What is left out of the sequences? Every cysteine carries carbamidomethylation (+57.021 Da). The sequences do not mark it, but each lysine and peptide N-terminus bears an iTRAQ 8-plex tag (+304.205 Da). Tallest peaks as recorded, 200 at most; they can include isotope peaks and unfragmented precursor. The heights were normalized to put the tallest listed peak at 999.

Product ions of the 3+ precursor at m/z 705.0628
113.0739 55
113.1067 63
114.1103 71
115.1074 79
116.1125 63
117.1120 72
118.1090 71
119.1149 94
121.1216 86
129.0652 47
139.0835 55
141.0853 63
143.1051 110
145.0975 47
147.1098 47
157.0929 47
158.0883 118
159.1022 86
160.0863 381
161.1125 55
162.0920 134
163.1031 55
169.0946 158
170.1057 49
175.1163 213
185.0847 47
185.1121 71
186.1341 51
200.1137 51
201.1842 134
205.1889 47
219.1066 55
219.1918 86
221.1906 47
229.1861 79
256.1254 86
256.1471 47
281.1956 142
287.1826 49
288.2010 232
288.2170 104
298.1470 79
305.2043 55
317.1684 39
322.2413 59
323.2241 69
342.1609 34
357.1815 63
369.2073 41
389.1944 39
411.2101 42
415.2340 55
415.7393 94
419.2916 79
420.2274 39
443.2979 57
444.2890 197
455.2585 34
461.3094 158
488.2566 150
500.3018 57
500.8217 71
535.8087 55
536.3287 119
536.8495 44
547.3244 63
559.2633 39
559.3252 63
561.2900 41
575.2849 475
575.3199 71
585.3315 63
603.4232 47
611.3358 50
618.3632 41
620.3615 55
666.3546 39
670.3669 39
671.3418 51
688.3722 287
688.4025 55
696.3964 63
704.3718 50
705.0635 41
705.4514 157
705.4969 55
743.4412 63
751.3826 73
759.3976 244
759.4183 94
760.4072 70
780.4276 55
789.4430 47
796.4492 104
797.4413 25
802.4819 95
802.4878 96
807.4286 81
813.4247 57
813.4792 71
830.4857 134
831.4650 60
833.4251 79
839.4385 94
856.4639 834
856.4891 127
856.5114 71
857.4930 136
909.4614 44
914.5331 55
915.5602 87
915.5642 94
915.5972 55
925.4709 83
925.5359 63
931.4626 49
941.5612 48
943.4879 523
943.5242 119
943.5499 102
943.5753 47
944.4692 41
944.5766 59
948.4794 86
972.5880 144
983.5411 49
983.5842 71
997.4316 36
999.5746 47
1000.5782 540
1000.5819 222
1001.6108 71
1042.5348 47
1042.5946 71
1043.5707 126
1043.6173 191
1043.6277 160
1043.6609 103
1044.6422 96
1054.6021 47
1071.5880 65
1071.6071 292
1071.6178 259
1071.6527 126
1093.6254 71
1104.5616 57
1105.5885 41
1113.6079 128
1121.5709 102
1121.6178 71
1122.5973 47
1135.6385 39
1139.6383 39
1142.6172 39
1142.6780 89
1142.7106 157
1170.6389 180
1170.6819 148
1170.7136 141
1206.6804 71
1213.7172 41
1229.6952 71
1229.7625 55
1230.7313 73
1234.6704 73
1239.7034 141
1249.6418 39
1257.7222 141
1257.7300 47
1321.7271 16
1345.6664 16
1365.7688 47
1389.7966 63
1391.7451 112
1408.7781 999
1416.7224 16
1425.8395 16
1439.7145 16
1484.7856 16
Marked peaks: [(113.11, "reporter ion"), (114.11, "reporter ion"), (115.11, "reporter ion"), (116.11, "reporter ion"), (117.11, "reporter ion"), (118.11, "reporter ion"), (119.11, "reporter ion"), (121.12, "reporter ion"), (129.07, "int AG"), (175.12, "y1"), (357.18, "y3-NH3"), (415.74, "b6++"), (420.23, "y9-NH3++"), (461.31, "b1"), (488.26, "y5"), (575.28, "y6"), (620.36, "b11-H2O++"), (670.37, "y7-H2O"), (671.34, "y7-NH3"), (688.37, "y7"), (705.06, "p+++"), (743.44, "b5"), (759.42, "y8"), (802.48, "a6"), (813.48, "b15++"), (830.49, "b6"), (839.44, "y9-NH3"), (856.46, "y9"), (915.56, "a7"), (925.47, "y10-H2O"), (925.54, "b7-H2O"), (943.49, "y10"), (943.55, "b7"), (972.59, "a8"), (983.54, "b8-NH3"), (1000.58, "b8"), (1043.63, "a9"), (1054.60, "b9-NH3"), (1071.62, "b9"), (1113.61, "y12"), (1170.64, "y13"), (1170.68, "b10"), (1239.70, "b11-H2O"), (1257.72, "b11"), (1408.78, "b13-NH3"), (1484.79, "y17")]
Likeliest peptide: RPAGGSLGAVSPALSGGQAR (confident, 99%)
Mods: only the fixed ones; Molecular formula: C82[13C]7H153N30[15N]O28; Theoretical neutral mass: 2112.1707 Da; Mass error: -1.9 ppm; Cleavages seen: 14 of 19; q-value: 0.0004; Protein's organism: Mus musculus; Order not shown by the fragments: P2-A3, G16-A19

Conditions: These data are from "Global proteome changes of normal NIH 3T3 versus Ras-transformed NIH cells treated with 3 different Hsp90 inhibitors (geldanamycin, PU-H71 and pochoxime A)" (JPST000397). Sample: Mus musculus. Digested with trypsin. Instrument of acquisition: TripleTOF 5600.